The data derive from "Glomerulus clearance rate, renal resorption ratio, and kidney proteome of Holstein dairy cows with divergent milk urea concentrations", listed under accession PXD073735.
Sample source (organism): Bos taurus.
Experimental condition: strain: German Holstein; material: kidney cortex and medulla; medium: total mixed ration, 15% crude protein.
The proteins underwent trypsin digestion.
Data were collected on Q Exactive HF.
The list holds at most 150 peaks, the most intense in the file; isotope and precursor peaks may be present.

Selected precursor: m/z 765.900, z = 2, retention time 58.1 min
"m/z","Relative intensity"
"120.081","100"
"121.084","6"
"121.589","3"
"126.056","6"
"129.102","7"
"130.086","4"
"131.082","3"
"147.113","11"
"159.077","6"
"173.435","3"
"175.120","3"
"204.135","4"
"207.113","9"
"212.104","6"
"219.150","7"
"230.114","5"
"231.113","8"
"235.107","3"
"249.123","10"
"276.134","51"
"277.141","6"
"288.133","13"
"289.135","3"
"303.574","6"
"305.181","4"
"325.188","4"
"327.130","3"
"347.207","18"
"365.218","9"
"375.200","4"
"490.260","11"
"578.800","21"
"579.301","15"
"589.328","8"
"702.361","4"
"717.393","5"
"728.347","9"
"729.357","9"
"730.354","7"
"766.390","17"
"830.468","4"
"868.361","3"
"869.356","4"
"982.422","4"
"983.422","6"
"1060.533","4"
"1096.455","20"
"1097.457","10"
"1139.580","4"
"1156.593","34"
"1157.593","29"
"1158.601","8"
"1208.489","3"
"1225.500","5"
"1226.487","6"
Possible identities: {"AGFVPNDLQVGQTGK": "almost certain, 99%"}
Theoretical neutral mass: 1529.7838 Da | Protein match: Electron transfer flavoprotein subunit alpha (ETFA, F1MWR3) | Protein positions: 254-268 | Observed mass: 1529.785 Da | Stretches of unproven order: A1-F3, P5-D7, G11-Q12
Assigned peaks:
  147.11 y1
  204.14 y2
  305.18 y3
  490.26 y5
  589.33 y6
  717.39 y7
  830.47 y8
  1156.59 y11
  578.80 y11^2
  276.13 b3
  375.20 b4
  129.10 y1-H2O
  130.09 y1-NH3
  347.21 a4
  131.08 int. TG-CO
  159.08 int. TG
  212.10 int. PN
  230.11 int. QT
  327.13 int. PND
  120.08 immonium F
  121.08 immonium F+i
  579.30 y11^2+i
  1157.59 y11+i
  1158.60 y11+2i